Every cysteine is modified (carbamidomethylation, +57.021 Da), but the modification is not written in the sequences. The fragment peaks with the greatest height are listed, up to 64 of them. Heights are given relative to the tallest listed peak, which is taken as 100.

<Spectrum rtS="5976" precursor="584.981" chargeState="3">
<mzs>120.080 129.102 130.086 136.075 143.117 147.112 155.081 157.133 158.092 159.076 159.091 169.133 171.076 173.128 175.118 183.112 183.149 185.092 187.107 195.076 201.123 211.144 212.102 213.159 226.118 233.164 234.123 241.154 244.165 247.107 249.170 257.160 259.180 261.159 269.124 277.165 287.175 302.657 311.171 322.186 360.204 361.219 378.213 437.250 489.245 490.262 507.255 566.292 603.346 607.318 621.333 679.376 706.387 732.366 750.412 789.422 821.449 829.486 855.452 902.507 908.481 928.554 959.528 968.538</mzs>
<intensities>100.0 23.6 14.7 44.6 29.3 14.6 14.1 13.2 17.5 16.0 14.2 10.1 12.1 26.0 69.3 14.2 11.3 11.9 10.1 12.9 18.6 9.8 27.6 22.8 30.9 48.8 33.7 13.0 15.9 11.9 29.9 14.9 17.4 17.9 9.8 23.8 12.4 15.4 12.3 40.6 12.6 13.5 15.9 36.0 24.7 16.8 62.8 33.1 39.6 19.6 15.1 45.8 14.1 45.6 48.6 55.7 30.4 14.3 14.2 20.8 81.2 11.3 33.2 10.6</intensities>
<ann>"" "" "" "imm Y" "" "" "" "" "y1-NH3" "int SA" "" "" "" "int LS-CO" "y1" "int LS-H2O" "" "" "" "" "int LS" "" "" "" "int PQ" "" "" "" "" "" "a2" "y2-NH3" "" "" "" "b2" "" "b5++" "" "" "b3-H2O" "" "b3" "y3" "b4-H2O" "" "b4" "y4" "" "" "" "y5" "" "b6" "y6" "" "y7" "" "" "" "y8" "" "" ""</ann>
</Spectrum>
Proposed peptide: (+26)-IHTEPQLSAALEYVR, strong
Calculated monoisotopic mass: 1751.9206 Da | Share of listed intensity explained: 47% | Cleavages seen: 12 of 14 | Protein match: Glutamine--tRNA ligase (QARS1, P47897) | Residues: 81-95 | Species: Homo sapiens | Order taken from the database: I1-H2, Y13-V14

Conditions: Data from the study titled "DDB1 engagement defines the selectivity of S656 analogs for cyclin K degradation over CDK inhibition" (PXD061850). The sample under study is from Homo sapiens. Conditions of this sample: strain: OCI-AML5; material: cells. Cleavage enzyme: trypsin. The instrument was Q Exactive HF, and the fragmentation method was HCD.